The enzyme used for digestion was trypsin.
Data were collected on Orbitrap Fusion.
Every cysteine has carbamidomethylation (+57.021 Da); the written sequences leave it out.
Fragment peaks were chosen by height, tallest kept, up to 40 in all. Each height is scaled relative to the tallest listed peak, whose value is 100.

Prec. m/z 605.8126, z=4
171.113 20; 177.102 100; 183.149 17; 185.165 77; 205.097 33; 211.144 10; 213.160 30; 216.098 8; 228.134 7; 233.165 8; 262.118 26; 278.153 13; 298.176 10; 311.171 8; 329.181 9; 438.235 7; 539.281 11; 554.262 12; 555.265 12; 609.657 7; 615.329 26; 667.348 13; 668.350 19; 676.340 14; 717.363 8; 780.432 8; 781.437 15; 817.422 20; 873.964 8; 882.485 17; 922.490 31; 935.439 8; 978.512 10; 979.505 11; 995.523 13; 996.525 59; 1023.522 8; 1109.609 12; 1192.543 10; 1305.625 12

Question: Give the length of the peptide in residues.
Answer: It has 22 residues.

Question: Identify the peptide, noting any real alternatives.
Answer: GFGLSDPLSLKLEQMQHTGSFK - high, 99%

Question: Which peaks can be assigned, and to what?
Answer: 171.113 = int(GL), 177.102 = a2+, 183.149 = int(PL-CO), 205.097 = b2+, 211.144 = int(PL), 262.118 = b3+, 298.176 = int(PLS), 438.235 = y4+, 539.281 = y5+, 615.329 = y16+++, 676.340 = y6+, 717.363 = y12++, 817.422 = y14++, 873.964 = y15++, 922.490 = y16++, 935.439 = y8+, 1023.522 = y18++, 1192.543 = y10+, 1305.625 = y11+
Further peaks fit a co-eluting peptide: VLNTLLFEMK (2+), giving 213.160 = b2+, 278.153 = y2+, 554.262 = y4+, 667.348 = y5+, 780.432 = y6+, 995.523 = y8+